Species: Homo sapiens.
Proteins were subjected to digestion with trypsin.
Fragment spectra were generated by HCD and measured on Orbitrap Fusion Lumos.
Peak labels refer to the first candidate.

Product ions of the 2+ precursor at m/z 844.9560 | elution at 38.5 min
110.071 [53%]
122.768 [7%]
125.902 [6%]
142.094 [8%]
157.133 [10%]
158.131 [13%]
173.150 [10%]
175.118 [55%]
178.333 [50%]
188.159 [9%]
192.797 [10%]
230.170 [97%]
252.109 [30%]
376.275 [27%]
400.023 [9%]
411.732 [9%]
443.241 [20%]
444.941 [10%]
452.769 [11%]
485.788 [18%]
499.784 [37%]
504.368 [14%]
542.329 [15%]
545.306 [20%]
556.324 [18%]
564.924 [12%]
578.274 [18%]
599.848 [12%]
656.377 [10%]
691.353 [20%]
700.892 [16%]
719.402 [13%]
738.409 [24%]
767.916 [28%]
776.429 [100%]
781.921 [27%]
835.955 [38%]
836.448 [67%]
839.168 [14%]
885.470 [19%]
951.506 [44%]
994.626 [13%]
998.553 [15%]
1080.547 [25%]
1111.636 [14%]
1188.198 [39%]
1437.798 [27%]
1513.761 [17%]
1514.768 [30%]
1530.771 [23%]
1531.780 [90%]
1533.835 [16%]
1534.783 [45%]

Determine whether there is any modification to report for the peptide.
Reportable modification: yes; a TMT 6/10/11-plex tag on K3.

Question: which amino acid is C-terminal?
R, that is, arginine.

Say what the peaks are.
ion	m/z
y1 +R	175.118
y5	578.274
y6 +L	691.353
y8 +FL	951.506
y9 +E	1080.547
y10 +K(tmt)	1437.798
y10²⁺	719.402
y11²⁺ +N	776.429
b2 +HN	252.109
b4 +K(tmt)E	738.409
b5 +F	885.470
b6 +L	998.553
b6²⁺	499.784
b7 +L	1111.636
b7²⁺	556.324
b8²⁺ +S	599.848
b10²⁺ +MA	700.892
y11-H2O	1533.835
y11-NH3²⁺	767.916
p-H2O²⁺	835.955
p-NH3²⁺	836.448
Imm-H	110.071
whole tag	230.170

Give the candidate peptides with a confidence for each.
HNK(tmt)EFLLSMANR
Probability correct: 99%
Lower-ranked matches: nothing close

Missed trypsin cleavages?
The sequence shows 1: after K3.

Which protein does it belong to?
Peptidyl-prolyl cis-trans isomerase G (PPIG, Q13427), residues 104 to 115.

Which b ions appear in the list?
b2, b4, b5, b6, b7, b8 and b10.

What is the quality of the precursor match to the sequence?
The error is -3.3 ppm relative to the theoretical m/z of 844.9588.